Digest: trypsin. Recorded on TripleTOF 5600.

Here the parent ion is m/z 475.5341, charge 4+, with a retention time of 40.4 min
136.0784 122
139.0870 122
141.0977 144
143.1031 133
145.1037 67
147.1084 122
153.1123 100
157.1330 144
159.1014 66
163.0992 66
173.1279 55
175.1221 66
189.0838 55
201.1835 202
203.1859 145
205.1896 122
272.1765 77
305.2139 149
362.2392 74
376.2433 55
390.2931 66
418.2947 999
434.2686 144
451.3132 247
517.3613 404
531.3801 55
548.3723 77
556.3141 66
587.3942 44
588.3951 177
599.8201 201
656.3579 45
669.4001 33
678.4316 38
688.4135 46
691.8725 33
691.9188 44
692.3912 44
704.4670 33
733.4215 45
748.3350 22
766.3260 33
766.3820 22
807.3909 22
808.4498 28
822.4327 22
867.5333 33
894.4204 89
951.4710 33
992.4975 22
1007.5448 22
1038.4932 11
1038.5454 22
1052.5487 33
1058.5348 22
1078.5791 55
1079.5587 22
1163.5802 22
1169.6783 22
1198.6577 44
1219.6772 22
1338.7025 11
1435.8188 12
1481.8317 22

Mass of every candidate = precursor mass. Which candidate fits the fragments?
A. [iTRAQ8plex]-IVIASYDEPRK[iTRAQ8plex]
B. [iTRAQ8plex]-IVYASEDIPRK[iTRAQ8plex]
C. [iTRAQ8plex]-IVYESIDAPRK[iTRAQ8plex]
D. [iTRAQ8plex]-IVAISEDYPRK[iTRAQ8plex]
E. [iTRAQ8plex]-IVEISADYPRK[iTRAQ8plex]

D fits best. Matched b and y fragment ions: 9 for A, 7 for B, 7 for C, 13 for D and 8 for E.

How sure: 99%
Marked peaks: y1 (451.3132), y3 (704.4670), y4 (867.5333), y4 2+ (434.2686), y6 2+ (556.3141), y7 (1198.6577), y7 2+ (599.8201), y8 2+ (656.3579), y9 2+ (691.8725), y10 (1481.8317), b1 (418.2947), b2 (517.3613), b3 (588.3951), a1 (390.2931), Imm-Y (136.0784)